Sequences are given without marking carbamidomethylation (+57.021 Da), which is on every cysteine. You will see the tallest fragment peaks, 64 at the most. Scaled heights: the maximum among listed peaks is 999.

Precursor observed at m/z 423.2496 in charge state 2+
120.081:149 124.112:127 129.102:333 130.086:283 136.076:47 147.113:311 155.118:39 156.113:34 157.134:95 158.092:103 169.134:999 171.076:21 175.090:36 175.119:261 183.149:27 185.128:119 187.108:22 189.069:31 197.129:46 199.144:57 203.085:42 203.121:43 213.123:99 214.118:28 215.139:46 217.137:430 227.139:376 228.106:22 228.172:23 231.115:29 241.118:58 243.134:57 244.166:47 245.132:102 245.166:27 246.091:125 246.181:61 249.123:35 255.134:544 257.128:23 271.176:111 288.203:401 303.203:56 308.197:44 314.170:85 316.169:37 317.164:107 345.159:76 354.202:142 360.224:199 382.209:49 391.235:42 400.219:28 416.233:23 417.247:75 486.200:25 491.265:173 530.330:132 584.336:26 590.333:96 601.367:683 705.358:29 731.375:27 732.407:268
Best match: LMALELR [high]
Elemental formula: C37H68N10O10S
Monoisotopic mass: 844.4841 Da
Precursor mass error: +0.7 ppm
Explained intensity: 33%
Cleavages seen: 6 of 6
Source protein: Flagellar protein FlbB (TDE_1334, Q73N22)
Observed mass: 844.485 Da
Order not fixed by the main ion series: none
Fragment assignments: 158.092 (y1-NH3), 175.119 (y1), 217.137 (a2), 245.132 (b2), 271.176 (y2-NH3), 288.203 (y2), 314.170 (int ALE), 316.169 (b3), 400.219 (y3-NH3), 417.247 (y3), 530.330 (y4), 584.336 (y5-NH3), 601.367 (y5), 732.407 (y6)

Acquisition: The sample comes from Treponema denticola ATCC 35405. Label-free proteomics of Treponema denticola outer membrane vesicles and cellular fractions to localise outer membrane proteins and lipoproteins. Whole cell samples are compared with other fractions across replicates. Conditions of this sample: strain: ATCC 35405. Enzymatic digestion was performed using trypsin. Spectrometer: Q Exactive.